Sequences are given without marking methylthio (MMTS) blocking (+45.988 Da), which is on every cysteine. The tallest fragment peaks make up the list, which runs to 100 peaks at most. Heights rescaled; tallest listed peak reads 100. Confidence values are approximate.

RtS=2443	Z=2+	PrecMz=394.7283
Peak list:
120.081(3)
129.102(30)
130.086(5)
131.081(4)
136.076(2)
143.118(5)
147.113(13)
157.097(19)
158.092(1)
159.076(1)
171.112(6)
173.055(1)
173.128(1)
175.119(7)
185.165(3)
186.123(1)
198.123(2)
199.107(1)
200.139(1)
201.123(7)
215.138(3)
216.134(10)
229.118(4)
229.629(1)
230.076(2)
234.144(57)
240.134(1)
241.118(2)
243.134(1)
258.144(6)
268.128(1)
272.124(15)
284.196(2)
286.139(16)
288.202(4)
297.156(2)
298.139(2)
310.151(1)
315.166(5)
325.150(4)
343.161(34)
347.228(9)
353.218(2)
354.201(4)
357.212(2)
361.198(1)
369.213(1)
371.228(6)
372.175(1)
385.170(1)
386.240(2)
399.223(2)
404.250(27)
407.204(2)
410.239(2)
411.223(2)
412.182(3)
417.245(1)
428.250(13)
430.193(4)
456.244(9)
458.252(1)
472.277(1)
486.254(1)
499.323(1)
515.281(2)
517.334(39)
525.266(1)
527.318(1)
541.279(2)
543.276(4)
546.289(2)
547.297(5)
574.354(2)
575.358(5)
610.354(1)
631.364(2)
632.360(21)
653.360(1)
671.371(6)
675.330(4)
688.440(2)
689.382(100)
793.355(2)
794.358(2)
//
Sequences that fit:
* VGDLGLSK, probability 80%
* VGDLGISK, probability 20%
Leucine and isoleucine cannot be told apart here.
Measured neutral mass: 787.442 Da
Ion assignments under the best match:
- a2+, 129.102
- y1-NH3+, 130.086
- int(LG-CO), 143.118
- y1+, 147.113
- b2+, 157.097
- int(LG), 171.112
- int(GD), 173.055
- int(LS-CO), 173.128
- int(LS), 201.123
- y2-H2O+, 216.134
- int(DL), 229.118
- y2+, 234.144
- int(GLS-H2O), 240.134
- int(GLS), 258.144
- b3+, 272.124
- int(LGL), 284.196
- int(GDL), 286.139
- int(GDLG), 343.161
- y3+, 347.228
- int(LGLS), 371.228
- y4-H2O+, 386.240
- int(DLGL), 399.223
- y4+, 404.250
- y5-H2O+, 499.323
- y5+, 517.334
- y6+, 632.360
- y7-H2O+, 671.371
- y7+, 689.382

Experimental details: Organism of origin: Marchantia polymorpha. The protease here was trypsin. Fragmentation was carried out by HCD, with Orbitrap Exploris 480 as the instrument.